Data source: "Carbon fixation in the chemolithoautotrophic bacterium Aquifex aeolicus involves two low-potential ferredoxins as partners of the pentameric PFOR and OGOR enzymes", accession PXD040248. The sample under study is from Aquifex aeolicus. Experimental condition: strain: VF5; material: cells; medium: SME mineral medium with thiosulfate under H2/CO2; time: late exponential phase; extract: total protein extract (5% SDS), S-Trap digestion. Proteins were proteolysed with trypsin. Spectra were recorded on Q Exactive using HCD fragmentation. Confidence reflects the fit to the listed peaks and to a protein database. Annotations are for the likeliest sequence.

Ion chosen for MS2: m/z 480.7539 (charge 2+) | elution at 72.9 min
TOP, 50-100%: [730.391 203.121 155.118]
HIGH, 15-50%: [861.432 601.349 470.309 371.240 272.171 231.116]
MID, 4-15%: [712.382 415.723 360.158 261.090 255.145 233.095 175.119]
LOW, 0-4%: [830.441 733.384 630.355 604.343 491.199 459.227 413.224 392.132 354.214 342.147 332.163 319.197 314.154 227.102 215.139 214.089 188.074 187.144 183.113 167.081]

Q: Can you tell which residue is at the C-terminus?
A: R, that is, arginine.

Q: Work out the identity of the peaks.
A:
* 175.119 = y1
* 203.121 = a2
* 231.116 = b2
* 233.095 = int. ME-CO
* 255.145 = y2-NH3
* 261.090 = int. ME
* 272.171 = y2
* 332.163 = a3
* 342.147 = b3-H2O
* 354.214 = y3-NH3
* 360.158 = b3
* 371.240 = y3
* 392.132 = int. MEM
* 459.227 = int. EMVV
* 470.309 = y4
* 491.199 = b4
* 601.349 = y5
* 712.382 = y6-H2O
* 730.391 = y6
* 861.432 = y7

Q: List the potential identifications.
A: VMEMVVPR
Estimated confidence: 99%
Other possibilities: none
Probably co-isolated: MPEWVTAK/2 at m/z 481.24, with y3 319.197, y5 604.343, y6 733.384, y7 830.441